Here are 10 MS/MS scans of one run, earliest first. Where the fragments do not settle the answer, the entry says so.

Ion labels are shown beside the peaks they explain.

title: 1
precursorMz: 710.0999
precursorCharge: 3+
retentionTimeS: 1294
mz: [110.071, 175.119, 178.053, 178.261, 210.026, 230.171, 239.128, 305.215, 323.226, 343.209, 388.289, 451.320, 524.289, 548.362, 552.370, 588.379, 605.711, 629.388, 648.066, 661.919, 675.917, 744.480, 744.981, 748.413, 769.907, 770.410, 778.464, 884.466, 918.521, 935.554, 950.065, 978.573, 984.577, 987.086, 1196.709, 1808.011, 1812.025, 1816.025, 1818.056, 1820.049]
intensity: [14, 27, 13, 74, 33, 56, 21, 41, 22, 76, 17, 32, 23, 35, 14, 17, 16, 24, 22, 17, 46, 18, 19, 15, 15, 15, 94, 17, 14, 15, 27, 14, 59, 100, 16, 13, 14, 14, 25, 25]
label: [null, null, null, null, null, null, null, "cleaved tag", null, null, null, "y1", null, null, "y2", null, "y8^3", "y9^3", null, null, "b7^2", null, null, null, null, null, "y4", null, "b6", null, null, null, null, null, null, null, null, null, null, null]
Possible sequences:
1) LEAGDK(tmtpro)K(tmtpro)PETK(tmtpro)	more likely than not, 70%

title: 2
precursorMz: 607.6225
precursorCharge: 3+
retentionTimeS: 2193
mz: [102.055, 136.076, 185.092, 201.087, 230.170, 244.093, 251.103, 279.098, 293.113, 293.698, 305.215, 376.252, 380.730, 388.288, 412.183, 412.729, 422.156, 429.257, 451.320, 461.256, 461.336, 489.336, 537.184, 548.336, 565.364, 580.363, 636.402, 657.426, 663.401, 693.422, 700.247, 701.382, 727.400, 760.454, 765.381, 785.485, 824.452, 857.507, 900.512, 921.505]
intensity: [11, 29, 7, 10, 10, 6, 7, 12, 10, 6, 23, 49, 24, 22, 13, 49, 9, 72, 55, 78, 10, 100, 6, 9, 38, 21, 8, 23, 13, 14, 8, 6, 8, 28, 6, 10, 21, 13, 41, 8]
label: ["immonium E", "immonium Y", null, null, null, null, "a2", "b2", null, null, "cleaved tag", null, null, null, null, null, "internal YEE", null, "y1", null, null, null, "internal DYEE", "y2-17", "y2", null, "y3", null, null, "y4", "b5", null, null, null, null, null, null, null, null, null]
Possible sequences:
1) YDYEEVEAEGANK(tmtpro)	almost certain, 99%

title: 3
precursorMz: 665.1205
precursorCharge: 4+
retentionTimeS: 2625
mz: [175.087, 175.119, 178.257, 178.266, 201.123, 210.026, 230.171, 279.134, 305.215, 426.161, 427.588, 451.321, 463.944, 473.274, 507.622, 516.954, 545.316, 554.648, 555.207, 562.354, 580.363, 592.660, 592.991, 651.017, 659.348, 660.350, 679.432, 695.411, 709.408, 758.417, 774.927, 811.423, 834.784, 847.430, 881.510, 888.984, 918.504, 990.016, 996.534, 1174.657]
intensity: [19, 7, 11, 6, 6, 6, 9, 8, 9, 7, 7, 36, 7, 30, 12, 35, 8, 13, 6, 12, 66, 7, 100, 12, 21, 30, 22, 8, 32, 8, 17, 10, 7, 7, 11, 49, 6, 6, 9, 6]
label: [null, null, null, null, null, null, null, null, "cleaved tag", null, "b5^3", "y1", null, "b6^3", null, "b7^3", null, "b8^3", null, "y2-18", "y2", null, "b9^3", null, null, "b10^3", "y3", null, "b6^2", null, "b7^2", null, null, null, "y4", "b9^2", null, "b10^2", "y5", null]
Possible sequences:
1) (tmtpro)-RK(tmtpro)EEEHMIDW(ox)VEK(tmtpro)	highly likely, 90%

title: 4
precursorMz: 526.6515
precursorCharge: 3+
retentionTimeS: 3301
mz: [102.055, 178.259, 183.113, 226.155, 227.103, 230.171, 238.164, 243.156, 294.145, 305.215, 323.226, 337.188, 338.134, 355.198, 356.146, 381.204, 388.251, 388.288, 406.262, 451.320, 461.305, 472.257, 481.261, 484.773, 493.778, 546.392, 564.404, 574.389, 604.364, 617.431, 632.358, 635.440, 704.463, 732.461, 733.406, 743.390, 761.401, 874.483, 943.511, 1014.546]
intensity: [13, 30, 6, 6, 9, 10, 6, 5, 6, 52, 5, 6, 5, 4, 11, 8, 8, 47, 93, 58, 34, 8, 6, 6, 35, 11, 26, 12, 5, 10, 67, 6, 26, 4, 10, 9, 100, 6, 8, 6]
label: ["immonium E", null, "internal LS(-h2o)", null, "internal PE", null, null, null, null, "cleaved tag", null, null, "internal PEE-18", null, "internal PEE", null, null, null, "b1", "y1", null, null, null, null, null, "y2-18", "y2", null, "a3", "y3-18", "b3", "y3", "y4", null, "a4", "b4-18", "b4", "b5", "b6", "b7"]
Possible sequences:
1) (tmtpro)-TPEELS(-h2o)AIK(tmtpro)	highly likely, 90%

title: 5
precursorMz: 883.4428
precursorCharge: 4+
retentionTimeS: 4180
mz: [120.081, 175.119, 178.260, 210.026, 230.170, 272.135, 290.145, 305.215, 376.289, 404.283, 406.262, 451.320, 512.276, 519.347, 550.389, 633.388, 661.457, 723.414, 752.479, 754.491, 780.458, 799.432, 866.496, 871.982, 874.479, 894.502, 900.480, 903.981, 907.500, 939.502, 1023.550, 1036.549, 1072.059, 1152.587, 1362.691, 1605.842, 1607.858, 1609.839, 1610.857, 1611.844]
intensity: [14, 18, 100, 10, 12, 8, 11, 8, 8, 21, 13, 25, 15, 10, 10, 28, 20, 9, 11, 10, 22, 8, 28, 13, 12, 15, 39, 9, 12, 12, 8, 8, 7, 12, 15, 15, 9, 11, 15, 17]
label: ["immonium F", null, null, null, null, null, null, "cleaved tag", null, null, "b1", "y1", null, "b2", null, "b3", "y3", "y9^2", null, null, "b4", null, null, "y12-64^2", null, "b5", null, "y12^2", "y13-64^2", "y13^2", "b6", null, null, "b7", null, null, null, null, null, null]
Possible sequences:
1) (tmtpro)-TLNFNEEGDAEEAM(ox)VDNW(diox)RPAQPLK(tmtpro)	more likely than not, 80%

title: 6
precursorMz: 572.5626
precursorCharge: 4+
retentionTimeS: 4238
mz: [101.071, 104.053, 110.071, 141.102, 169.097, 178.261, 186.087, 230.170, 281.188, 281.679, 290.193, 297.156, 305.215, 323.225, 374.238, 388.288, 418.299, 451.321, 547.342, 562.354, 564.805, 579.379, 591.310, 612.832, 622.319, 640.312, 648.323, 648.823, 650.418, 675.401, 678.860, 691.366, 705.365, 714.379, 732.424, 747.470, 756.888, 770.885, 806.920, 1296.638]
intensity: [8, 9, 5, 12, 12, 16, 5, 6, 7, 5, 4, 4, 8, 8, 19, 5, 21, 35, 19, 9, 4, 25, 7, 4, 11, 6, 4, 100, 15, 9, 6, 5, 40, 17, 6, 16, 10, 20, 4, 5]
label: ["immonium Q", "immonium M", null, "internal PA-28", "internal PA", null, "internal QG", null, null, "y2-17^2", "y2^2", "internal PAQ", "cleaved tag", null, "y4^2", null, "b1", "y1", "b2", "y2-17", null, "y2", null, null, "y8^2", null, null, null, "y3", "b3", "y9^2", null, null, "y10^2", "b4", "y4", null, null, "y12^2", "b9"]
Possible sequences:
1) (tmtpro)-LEQGQAIDDLMPAQK(tmtpro) plus a sodium ion in place of a proton (+21.982 Da), site not determined	highly likely, 90%

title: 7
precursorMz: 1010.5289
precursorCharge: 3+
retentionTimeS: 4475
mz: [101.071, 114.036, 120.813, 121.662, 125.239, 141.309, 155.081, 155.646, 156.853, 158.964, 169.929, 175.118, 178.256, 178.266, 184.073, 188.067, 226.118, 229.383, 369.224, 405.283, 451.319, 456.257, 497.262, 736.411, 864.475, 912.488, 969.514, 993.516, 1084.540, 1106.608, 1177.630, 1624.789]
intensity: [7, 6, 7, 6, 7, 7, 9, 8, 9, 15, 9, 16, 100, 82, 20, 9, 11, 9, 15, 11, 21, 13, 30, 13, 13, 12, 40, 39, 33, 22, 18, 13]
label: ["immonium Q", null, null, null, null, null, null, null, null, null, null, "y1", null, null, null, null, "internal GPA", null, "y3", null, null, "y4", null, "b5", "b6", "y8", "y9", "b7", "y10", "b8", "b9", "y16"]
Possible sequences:
1) (tmtpro)-VASSSQELAQVGPAAMLN(deam)GQSLQSPPR selected as M+1	highly likely, 90%

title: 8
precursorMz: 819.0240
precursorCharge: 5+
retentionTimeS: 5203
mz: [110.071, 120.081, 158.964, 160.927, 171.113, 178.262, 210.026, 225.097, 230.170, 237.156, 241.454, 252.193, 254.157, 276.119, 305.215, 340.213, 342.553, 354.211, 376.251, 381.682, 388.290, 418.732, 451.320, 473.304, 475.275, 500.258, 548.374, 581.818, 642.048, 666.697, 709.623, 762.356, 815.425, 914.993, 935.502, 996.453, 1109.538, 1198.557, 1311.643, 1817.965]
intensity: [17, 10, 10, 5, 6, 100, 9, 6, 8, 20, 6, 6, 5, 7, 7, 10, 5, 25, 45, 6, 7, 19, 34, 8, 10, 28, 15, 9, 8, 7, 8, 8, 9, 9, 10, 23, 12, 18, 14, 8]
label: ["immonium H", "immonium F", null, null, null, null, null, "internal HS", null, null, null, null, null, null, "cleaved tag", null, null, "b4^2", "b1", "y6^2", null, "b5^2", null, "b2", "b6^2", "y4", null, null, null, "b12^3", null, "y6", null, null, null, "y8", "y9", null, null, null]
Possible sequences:
1) (tmtpro)-APPHELTEEEK(tmtpro)QQILHSEEFLSFFDHSTR selected as M+1	highly likely, 90%

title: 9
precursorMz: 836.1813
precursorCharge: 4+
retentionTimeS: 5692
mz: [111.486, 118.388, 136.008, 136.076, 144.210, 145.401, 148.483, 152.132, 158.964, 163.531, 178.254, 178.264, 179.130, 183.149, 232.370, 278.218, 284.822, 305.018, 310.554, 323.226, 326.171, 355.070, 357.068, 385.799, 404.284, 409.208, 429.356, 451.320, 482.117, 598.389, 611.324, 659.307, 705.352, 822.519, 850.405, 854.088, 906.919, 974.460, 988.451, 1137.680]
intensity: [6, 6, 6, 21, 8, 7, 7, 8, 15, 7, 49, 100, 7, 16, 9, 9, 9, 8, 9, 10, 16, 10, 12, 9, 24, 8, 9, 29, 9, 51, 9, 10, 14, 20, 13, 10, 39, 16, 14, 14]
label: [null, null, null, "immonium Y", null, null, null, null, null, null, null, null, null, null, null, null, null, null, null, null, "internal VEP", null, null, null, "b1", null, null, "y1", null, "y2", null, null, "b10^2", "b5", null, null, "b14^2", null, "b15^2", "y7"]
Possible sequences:
1) (tmtpro)-VPLAHPEDMDSSDNYVEPLDTIFK(tmtpro) selected as M+1	highly likely, 90%

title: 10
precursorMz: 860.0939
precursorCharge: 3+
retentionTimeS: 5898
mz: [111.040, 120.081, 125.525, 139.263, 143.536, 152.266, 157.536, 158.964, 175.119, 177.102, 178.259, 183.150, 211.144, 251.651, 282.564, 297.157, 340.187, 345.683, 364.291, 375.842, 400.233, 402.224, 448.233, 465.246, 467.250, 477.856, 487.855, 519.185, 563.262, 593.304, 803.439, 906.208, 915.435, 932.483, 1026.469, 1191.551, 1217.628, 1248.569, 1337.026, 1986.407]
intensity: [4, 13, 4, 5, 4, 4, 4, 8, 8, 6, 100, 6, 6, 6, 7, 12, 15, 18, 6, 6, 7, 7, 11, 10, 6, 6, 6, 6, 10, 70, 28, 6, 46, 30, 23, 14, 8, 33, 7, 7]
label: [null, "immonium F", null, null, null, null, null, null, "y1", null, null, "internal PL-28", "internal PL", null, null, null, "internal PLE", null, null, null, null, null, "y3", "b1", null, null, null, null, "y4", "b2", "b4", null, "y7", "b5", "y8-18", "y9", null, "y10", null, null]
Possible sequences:
1) (tmtpro)-C(cam)QPLELDGLGFEE(-h2o)LQDLC(cam)R	more likely than not, 80%
2) (tmtpro)-C(cam)QPLELDGLGFEELQD(-h2o)LC(cam)R	less likely, 5%
Same sequence; the site is what is uncertain.

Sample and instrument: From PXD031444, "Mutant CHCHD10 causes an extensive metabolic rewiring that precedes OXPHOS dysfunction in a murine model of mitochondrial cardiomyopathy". The origin of the sample is Mus musculus. Recorded for this sample: material: heart. Proteolytic enzyme: trypsin. The measurements used Orbitrap Fusion Lumos as the mass spectrometer and HCD for fragmentation.